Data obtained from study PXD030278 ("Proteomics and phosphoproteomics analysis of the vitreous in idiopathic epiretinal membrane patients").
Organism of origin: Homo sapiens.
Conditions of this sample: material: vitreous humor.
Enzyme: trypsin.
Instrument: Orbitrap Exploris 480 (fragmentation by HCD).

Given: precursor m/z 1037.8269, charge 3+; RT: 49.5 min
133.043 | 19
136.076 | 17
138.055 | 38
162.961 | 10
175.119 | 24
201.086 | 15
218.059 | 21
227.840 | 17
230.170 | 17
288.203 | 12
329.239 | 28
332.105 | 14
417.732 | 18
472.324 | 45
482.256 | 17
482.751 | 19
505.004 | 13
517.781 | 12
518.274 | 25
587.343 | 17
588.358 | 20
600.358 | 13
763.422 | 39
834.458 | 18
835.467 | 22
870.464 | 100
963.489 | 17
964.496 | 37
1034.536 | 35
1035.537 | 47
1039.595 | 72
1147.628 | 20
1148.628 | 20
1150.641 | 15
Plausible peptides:
#1 (+229.16)-VPSSYAEALC(+57.02)GLC(+57.02)GNFNGDPADDLALR (very likely)
Precursor error: -1.7 ppm | Explained intensity: 56% | Bond coverage: 12 of 26 | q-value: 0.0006 | Taxon: Homo sapiens | Residues whose order the peaks leave open: P2-S4, C10-D19, P20-D22, L24-A25
Assignments: immonium C(cam) 133.04 | immonium Y 136.08 | y1 175.12 | int AE 201.09 | int C(+57.02)G 218.06 | whole tag 230.17 | y2 288.20 | b1 329.24 | int C(+57.02)GN 332.11 | y4 472.32 | y5 587.34 | b4 600.36 | b5 763.42 | b6 834.46 | y8 870.46 | b7 963.49 | b8 1034.54 | b9 1147.63 | b9 13C 1148.63